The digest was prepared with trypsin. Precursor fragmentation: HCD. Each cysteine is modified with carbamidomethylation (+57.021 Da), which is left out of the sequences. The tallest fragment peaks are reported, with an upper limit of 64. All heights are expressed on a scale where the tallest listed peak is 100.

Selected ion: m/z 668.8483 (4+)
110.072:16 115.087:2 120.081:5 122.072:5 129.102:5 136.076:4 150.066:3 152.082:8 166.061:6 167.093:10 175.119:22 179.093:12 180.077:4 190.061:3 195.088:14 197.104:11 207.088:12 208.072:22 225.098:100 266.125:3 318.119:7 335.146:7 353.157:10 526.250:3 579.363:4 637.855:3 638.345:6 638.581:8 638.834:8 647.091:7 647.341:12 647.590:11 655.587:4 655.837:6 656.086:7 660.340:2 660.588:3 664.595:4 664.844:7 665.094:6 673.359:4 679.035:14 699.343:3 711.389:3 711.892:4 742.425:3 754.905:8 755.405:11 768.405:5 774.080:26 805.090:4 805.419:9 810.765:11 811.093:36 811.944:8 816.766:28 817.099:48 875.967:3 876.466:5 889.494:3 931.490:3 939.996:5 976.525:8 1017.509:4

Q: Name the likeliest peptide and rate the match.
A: SHQGLDRQELSFAARSFYYKLR
Probability correct: 0.99

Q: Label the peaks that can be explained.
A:
110.072,immonium H
120.081,immonium F
136.076,immonium Y
175.119,y(1)
197.104,a(2)
207.088,b(2)-18
225.098,b(2)
266.125,internal HQ
335.146,b(3)-18
353.157,b(3)
526.250,b(9)(2+)
579.363,y(4)
637.855,y(10)(2+)
647.091,y(21)(4+)
647.341,y(21)(4+) M+1
647.590,y(21)(4+) M+2
664.595,precursor-17(4+)
664.844,precursor-17(4+) M+1
665.094,precursor-17(4+) M+2
679.035,y(16)(3+)
711.389,y(11)(2+)
711.892,y(11)(2+) M+1
742.425,y(5)
754.905,y(12)(2+)
755.405,y(12)(2+) M+1
774.080,y(19)(3+)
816.766,y(20)(3+)
817.099,y(20)(3+) M+1
875.967,y(14)(2+)
876.466,y(14)(2+) M+1
889.494,y(6)
931.490,y(15)-17(2+)
939.996,y(15)(2+)
976.525,y(7)